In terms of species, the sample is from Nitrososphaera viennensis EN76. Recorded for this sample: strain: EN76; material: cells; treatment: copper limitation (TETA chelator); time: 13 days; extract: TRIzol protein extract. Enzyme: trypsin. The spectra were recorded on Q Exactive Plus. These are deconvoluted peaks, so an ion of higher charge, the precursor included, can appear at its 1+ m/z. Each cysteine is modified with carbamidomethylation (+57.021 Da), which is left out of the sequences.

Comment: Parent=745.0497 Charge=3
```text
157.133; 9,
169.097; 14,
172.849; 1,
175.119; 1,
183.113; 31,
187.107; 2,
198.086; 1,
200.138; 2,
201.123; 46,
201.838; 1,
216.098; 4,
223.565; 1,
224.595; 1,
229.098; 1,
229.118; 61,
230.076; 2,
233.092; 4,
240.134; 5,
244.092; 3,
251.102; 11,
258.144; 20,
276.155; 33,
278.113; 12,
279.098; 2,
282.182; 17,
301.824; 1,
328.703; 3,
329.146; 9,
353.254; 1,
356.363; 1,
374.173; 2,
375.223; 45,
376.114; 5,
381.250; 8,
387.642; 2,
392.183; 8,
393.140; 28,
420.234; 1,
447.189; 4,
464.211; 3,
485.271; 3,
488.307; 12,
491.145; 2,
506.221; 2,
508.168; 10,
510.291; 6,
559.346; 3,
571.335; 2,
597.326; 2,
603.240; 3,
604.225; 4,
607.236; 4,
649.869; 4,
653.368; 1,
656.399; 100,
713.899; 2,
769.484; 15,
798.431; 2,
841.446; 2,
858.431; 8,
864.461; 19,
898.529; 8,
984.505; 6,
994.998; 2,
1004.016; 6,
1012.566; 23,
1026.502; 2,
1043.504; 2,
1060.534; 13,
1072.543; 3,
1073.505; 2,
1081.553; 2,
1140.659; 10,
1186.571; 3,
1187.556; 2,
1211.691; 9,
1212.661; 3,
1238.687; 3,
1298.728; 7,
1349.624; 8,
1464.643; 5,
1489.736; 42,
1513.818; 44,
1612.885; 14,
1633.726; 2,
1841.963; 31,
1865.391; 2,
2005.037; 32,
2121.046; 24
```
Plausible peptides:
  LDYNDVSQSAKNELPAIVEK, near certain
PTMs: none | Molecular formula: C97H157N25O35 | Calculated mass: 2232.1274 Da | Precursor error: -0.1 ppm | Explained intensity: 77% | Bonds covered: 18 of 19 | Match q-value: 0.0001 | Source protein: RNA-binding protein (NVIE_028470, A0A060HUK8) | Position in protein: 7-26 | Species: Nitrososphaera viennensis | Precursor neutral mass: 2232.127 Da | Order not shown by the fragments: E19-K20
Ion assignments:
- int(PA), 169.097
- int(VS), 187.107
- int(SQ-H2O), 198.086
- int(AK), 200.138
- a2, 201.123
- int(SQ), 216.098
- b2, 229.118
- int(ND), 230.076
- int(NE), 244.092
- int(DY-CO), 251.102
- y2-H2O, 258.144
- y2, 276.155
- int(YN), 278.113
- int(DY), 279.098
- int(LPA), 282.182
- y6²⁺, 328.703
- int(NDV), 329.146
- b3-H2O, 374.173
- y3, 375.223
- int(PAIV), 381.250
- b3, 392.183
- int(DYN), 393.140
- int(KNEL), 485.271
- y4, 488.307
- b4, 506.221
- int(DYND), 508.168
- int(PAIVE), 510.291
- y5, 559.346
- b5-H2O, 603.240
- b5-NH3, 604.225
- y12²⁺, 649.869
- y6, 656.399
- y13²⁺, 713.899
- y7, 769.484
- y15-NH3²⁺, 798.431
- y16²⁺, 864.461
- y8, 898.529
- y9, 1012.566
- y19²⁺, 1060.534
- y10, 1140.659
- y11, 1211.691
- y12, 1298.728
- b13, 1464.643
- y14, 1513.818
- y15, 1612.885
- y17, 1841.963
- y18, 2005.037